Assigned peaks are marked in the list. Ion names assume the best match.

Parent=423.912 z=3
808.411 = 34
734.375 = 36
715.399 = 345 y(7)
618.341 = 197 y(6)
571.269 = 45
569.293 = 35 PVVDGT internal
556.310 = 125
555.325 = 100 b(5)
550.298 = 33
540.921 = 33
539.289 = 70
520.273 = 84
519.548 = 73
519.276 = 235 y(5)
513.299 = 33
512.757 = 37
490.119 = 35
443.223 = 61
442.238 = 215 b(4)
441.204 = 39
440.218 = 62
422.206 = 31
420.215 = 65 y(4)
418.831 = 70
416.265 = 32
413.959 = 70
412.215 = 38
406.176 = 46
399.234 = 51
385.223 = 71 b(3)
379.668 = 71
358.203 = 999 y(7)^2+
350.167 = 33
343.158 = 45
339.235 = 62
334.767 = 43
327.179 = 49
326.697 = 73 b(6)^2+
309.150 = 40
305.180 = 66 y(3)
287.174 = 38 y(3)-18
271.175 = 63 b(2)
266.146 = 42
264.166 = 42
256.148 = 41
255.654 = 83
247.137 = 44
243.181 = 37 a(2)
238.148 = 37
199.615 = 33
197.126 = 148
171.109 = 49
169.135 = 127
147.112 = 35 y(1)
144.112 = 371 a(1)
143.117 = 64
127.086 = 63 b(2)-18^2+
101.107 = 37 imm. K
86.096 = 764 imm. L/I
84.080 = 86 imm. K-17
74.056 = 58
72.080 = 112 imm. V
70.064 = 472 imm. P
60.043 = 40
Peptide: K[Carbamyl]VNGIPVVDGTK 85% / [Carbamyl]-KVNGIPVVDGTK 5%
The peaks do not settle the modification site.
Mods: carbamylation on K1 | Monoisotopic mass: 1268.7089 Da | Backbone bonds with an ion: 9 of 11 | Source protein: Nitrous-oxide reductase (nosZ, I3R9L6) | Location: 331-342

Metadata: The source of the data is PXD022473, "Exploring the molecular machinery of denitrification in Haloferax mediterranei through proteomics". Biological source: Haloferax mediterranei ATCC 33500. Protease for the digest: trypsin. How were the ions fragmented? By CID.